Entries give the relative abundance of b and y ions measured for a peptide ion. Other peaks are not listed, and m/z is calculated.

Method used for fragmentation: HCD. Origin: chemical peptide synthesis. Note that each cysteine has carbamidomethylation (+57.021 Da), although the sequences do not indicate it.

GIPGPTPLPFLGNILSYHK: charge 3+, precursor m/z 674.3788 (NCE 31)
147.11 10 y1+
171.11 15 b2+
268.17 6 b3+
284.17 22 y2+
324.18 5 y5++
325.19 21 b4+
380.72 7 y6++
422.24 3 b5+
437.74 10 y7++
447.24 13 y3+
466.25 23 y8++
522.80 19 y9++
523.29 22 b6+
534.27 49 y4+
596.33 4 y10++
620.34 19 b7+
644.86 92 y11++
647.35 100 y5+
701.40 5 y12++
733.42 48 b8+
749.92 50 y13++
760.44 20 y6+
800.45 12 y14++
830.48 2 b9+
848.97 31 y15++
874.48 25 y7+
877.49 33 y16++
926.01 15 y17++
931.50 99 y8+
977.55 45 b10+
1044.58 30 y9+
1090.63 5 b11+
1147.65 4 b12+
1191.65 10 y10+
1261.69 11 b13+
1288.70 37 y11+
1498.84 5 y13+

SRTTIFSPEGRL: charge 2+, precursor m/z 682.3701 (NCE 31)
132.10 11 y1+
244.14 25 b2+
345.22 94 y3+
559.32 13 b5+
571.32 26 y5+
616.82 75 b11++
638.85 11 y11++
658.35 28 y6+
706.39 23 b6+
793.42 50 b7+
805.42 83 y7+
918.50 22 y8+
1019.52 100 b9+
1076.54 16 b10+
1120.60 57 y10+

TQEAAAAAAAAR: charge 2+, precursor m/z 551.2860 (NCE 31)
175.12 9 y1+
230.11 64 b2+
246.16 2 y2+
317.19 4 y3+
359.16 23 b3+
388.23 9 y4+
430.19 13 b4+
459.27 21 y5+
501.23 7 b5+
530.30 31 y6+
572.27 3 b6+
601.34 48 y7+
672.38 50 y8+
743.42 52 y9+
872.46 100 y10+

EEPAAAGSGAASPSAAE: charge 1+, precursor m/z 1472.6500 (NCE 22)
427.18 1 b4+
474.22 21 y5+
498.22 1 b5+
561.25 16 y6+
569.26 5 b6+
626.28 2 b7+
632.29 5 y7+
703.33 4 y8+
713.31 5 b8+
760.35 17 y9+
770.33 4 b9+
841.37 24 b10+
847.38 8 y10+
904.40 31 y11+
912.41 45 b11+
975.44 20 y12+
999.44 100 b12+
1046.47 13 y13+
1096.49 2 b13+
1117.51 1 y14+
1183.52 7 b14+
1214.56 48 y15+
1254.56 18 b15+
1325.60 24 b16+

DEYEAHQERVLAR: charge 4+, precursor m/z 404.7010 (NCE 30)
175.12 17 y1+
245.08 11 b2+
246.16 4 y2+
307.71 7 y5++
336.86 33 y8+++
359.24 5 y3+
360.54 32 y9+++
372.23 11 y6++
403.55 13 y10+++
436.26 51 y7++
457.91 19 y11+++
458.31 5 y4+
504.79 48 y8++
540.31 100 y9++
604.83 60 y10++
686.36 1 y11++

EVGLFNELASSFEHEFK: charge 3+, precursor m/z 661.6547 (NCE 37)
147.11 18 y1+
229.12 24 b2+
286.14 20 b3+
294.18 27 y2+
423.22 16 y3+
505.73 17 y8++
560.28 51 y4+
689.33 25 y5+
836.39 26 y6+
923.43 33 y7+
1010.46 80 y8+
1081.49 100 y9+
1194.58 39 y10+

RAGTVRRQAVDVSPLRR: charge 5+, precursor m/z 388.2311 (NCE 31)
175.12 91 y1+
222.66 7 y3++
228.15 2 b2+
266.50 6 b7+++
271.18 15 y4++
285.17 8 b3+
309.19 2 b8+++
314.70 16 y5++
321.20 4 b6++
332.87 4 b9+++
364.23 55 y6++
386.21 11 b4+
399.25 13 b7++
404.23 100 b11+++
421.75 48 y7++
432.92 3 y11+++
437.25 20 b12+++
466.26 23 b13+++
471.28 11 y8++
485.28 3 b5+
506.80 9 y9++
536.31 4 b15+++
541.36 7 y4+

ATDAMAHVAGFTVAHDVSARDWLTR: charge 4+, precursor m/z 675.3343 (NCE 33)
173.09 39 b2+
175.12 18 y1+
288.12 37 b3+
349.65 2 b7++
359.16 26 b4+
434.70 2 b9++
452.57 43 y11+++
459.25 2 y7++
476.24 22 y12+++
490.20 8 b5+
502.77 6 y8++
509.27 11 y13+++
536.75 2 b11++
542.95 11 y14+++
552.30 46 y9++
561.23 4 b6+
575.33 34 y4+
587.27 4 b12++
591.97 3 y15+++
609.81 44 y10++
610.98 7 y16+++
634.66 14 y17+++
667.68 7 y18+++
678.34 81 y11++
690.36 5 y5+
698.29 15 b7+
713.37 48 y19+++
713.86 100 y12++
737.05 19 y20+++
763.40 48 y13++
780.73 16 y21+++
797.36 14 b8+
798.37 10 b16++
804.41 19 y22+++
813.92 35 y14++
842.75 58 y23+++
868.40 11 b9+
876.43 15 y24+++
887.46 11 y15++
915.97 50 y16++
925.42 11 b10+
951.48 95 y17++
1001.02 42 y18++
1069.55 12 y19++
1072.49 7 b11+
1103.60 4 y9+
1105.07 4 y20++
1155.54 10 b22++
1173.54 7 b12+
1343.64 4 b14+

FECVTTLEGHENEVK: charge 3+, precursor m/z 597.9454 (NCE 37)
147.11 100 y1+
246.18 48 y2+
277.12 63 b2+
437.15 21 b3+
489.27 23 y4+
527.76 24 y9++
578.29 21 y10++
618.31 27 y5+
628.81 15 y11++
755.37 13 y6+
812.39 66 y7+
941.43 56 y8+
1054.52 25 y9+
1155.56 22 y10+
1256.61 43 y11+

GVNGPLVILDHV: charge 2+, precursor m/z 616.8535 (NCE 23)
157.10 31 b2+
255.15 6 y2+
271.14 26 b3+
328.16 36 b4+
370.17 11 y3+
453.28 39 y8++
481.79 11 y9++
483.26 35 y4+
538.30 8 b6+
538.81 100 y10++
558.31 6 b11++
596.34 94 y5+
637.37 16 b7+
695.41 30 y6+
750.45 7 b8+
808.49 7 y7+
905.55 92 y8+
962.57 78 y9+
1076.61 59 y10+

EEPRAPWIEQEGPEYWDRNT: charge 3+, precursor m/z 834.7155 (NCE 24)
234.11 10 y2+
259.09 20 b2+
390.21 15 y3+
433.71 3 b7++
490.25 14 b8++
505.24 33 y4+
512.25 6 b4+
540.74 71 y8++
554.77 27 b9++
569.25 41 y9++
583.28 17 b5+
618.80 21 b10++
633.77 7 y10++
683.33 36 b11++
691.32 62 y5+
697.80 19 y11++
711.84 18 b12++
762.32 5 y12++
824.88 11 b14++
854.38 51 y6+
866.42 43 b7+
906.42 11 b15++
979.50 60 b8+
983.42 12 y7+
999.46 5 b16++
1080.47 65 y8+
1108.54 44 b9+
1122.53 25 y18++
1135.02 8 b18++
1137.50 100 y9+
1236.60 18 b10+
1266.54 35 y10+
1365.64 25 b11+
1394.60 17 y11+
1422.66 26 b12+
1523.64 10 y12+

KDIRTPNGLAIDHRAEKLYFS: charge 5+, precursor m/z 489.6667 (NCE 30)
106.05 33 y1+
244.13 4 b2+
253.12 24 y2+
307.68 2 b5++
356.21 5 b6++
384.20 7 y9+++
413.23 11 b7++
441.74 100 b8++
483.92 7 y12+++
498.29 52 b9++
529.96 3 b14+++
533.80 52 b10++
575.80 64 y9++
633.32 61 y10++
639.35 21 b17+++
647.86 11 b12++
689.86 31 y11++
716.39 5 b13++
725.38 48 y12++
867.45 5 y15++
882.48 8 b8+